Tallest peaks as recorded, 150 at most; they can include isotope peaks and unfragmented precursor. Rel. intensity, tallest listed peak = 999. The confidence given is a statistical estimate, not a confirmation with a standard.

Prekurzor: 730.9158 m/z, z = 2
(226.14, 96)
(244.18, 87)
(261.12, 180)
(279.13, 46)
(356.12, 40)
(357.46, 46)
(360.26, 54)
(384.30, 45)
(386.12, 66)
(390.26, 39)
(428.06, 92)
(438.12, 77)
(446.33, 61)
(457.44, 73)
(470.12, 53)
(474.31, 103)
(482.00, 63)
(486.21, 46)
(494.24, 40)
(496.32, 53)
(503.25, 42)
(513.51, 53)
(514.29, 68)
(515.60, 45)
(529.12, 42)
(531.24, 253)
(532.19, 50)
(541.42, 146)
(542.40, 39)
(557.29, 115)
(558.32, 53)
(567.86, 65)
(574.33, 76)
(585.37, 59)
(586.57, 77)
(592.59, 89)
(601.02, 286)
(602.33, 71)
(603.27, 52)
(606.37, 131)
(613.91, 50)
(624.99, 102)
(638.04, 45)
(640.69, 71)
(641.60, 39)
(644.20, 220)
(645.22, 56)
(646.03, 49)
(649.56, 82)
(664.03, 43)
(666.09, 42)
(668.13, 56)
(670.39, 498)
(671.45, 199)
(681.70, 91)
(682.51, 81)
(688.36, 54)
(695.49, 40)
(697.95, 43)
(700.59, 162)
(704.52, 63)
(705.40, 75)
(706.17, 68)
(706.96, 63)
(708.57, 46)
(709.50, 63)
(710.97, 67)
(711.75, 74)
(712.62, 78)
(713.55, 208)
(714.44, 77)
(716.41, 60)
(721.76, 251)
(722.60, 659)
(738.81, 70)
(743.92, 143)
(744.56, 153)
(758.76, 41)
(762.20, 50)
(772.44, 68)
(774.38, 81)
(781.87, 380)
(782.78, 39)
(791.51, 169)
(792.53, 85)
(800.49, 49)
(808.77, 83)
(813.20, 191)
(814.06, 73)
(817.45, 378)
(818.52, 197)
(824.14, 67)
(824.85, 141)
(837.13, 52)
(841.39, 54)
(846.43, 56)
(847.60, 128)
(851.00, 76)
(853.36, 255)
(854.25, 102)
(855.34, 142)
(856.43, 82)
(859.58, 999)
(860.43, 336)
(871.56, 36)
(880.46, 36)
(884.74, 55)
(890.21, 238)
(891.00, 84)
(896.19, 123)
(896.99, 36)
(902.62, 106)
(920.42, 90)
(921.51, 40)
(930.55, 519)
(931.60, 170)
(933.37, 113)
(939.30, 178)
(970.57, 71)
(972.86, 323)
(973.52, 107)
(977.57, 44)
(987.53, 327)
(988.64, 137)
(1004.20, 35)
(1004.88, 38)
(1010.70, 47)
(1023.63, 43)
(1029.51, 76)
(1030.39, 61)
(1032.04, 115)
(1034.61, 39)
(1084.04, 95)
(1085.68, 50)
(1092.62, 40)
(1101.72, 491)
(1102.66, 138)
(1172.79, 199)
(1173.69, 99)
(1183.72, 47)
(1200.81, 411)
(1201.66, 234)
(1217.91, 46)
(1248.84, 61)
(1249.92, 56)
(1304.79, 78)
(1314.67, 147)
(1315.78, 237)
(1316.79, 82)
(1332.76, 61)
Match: RSLALEFLGNVNK
Estimated confidence: 99%
Modifications: none
Molecular formula: C65H109N19O19
Mass error: +1.6 ppm
Share of listed intensity explained: 33%
Species: Trypanosoma brucei
Observed mass: 1459.817 Da
Stretches of unproven order: L3-L5
Explained peaks: 226.14 (b2-H2O), 244.18 (b2), 261.12 (y2), 360.26 (y3), 474.31 (y4), 514.29 (y5-NH3), 531.24 (y5), 532.19 (y5+i), 541.42 (b5), 542.40 (b5+i), 670.39 (b6), 671.45 (b6+i), 721.76 (prec-H2O^2), 774.38 (y7-NH3), 791.51 (y7), 792.53 (y7+i), 800.49 (b7-NH3), 817.45 (b7), 818.52 (b7+i), 920.42 (y8), 921.51 (y8+i), 930.55 (b8), 931.60 (b8+i), 970.57 (b9-NH3), 987.53 (b9), 988.64 (b9+i), 1101.72 (b10), 1102.66 (b10+i), 1183.72 (b11-NH3), 1200.81 (b11), 1201.66 (b11+i), 1304.79 (y12), 1314.67 (b12)

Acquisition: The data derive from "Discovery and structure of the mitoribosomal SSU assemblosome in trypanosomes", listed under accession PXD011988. Biological source: Trypanosoma brucei brucei TREU927. The sample: strain: TREU927; material: affinity-purified mitoribosomal small subunit assembly intermediate. The enzyme used for digestion was trypsin. Source instrument: LTQ Orbitrap Elite. The fragment scans are low resolution (about ±0.5 m/z).